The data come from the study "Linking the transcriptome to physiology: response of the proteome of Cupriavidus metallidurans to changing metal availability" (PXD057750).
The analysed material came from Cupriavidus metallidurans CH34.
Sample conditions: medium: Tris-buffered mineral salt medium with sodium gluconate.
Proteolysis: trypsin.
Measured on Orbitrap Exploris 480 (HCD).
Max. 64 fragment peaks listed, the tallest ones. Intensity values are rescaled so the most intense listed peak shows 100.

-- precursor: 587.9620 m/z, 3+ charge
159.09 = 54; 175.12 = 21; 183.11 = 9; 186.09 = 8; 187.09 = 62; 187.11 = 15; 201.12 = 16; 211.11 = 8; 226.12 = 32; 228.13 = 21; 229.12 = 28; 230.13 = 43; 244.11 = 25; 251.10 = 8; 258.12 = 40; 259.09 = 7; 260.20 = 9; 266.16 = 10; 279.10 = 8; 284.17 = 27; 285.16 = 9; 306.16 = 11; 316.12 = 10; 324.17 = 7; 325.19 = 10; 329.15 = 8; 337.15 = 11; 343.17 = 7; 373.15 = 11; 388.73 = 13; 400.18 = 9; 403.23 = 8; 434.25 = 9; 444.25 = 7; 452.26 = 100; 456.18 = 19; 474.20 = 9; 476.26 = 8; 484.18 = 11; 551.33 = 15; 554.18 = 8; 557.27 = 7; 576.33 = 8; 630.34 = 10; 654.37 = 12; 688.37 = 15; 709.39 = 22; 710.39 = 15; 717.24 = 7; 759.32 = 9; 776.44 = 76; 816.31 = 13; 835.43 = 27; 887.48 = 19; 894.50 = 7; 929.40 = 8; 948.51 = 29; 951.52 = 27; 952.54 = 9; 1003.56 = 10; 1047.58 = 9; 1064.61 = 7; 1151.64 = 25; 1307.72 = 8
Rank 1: AWEEGWVQPQVPAHK (confident)
Modifications: none
Chemical formula: C82H116N22O22
Backbone bonds with an ion: 7 of 14
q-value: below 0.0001
Neutral mass: 1760.864 Da
Order not fixed by the main ion series: A1-W2, E4-W6, V7-Q8, P9-Q10, P12-A13, H14-K15
Fragment ions: imm(W) = 159.09 | a2 = 230.13 | b2 = 258.12 | y2-H2O = 266.16 | y2 = 284.17 | PAH internal = 306.16 | VQP internal = 325.19 | EGW internal = 373.15 | y7 2+ = 388.73 | y4-H2O = 434.25 | y8-NH3 2+ = 444.25 | y4 = 452.26 | y5 = 551.33 | PQVPAH internal = 630.34 | y12 2+ = 688.37 | b6 = 759.32 | y7 = 776.44 | y8-NH3 = 887.48 | y9 = 1003.56